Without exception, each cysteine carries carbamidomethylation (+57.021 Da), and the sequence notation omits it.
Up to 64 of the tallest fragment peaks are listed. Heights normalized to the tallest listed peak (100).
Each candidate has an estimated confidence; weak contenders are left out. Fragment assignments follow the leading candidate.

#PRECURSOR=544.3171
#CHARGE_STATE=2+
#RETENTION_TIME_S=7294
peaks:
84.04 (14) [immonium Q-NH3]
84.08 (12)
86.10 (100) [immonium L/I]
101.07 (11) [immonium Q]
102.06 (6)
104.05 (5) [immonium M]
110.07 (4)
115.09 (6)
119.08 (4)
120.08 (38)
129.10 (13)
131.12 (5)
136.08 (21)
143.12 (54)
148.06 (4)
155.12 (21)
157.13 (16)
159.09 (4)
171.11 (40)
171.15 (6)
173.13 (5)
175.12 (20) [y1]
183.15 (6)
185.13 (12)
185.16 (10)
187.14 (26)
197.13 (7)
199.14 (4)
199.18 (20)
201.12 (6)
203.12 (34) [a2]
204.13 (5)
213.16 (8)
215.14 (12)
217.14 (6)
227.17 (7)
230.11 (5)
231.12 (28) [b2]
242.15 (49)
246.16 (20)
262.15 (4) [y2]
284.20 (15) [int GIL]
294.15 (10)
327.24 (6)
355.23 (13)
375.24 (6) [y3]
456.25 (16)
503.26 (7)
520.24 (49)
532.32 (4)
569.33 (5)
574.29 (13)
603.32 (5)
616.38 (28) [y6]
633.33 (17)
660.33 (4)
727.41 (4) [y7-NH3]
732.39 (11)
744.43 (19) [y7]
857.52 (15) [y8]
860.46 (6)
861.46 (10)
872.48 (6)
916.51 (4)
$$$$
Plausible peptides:
  VMLQAGILSR 0.95
Mods: none
Theoretical neutral mass: 1086.6219 Da
Precursor mass error: -2.1 ppm
Bond coverage: 6 of 9
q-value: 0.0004
Apparently also in the isolation window: AVALVIPEM[Oxidation]K (2+, m/z 543.81): 171.11 (b2), 242.15 (b3), 294.15 (y2), 355.23 (b4), 520.24 (y4), 633.33 (y5), 732.39 (y6), 916.51 (y8)

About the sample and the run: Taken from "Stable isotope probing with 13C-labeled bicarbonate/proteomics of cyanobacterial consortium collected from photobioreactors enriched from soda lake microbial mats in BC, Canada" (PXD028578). Sample details: organism: cyanobacterial consortium (Candidatus Phormidium alkaliphilum with heterotrophic bacteria); material: cell pellet; treatment: 13C-bicarbonate (2% 13C); setting: stirred photobioreactor, 16:8 h light:dark. The digesting enzyme was trypsin. The peptide ions were fragmented by HCD; the mass spectrometer was Q Exactive.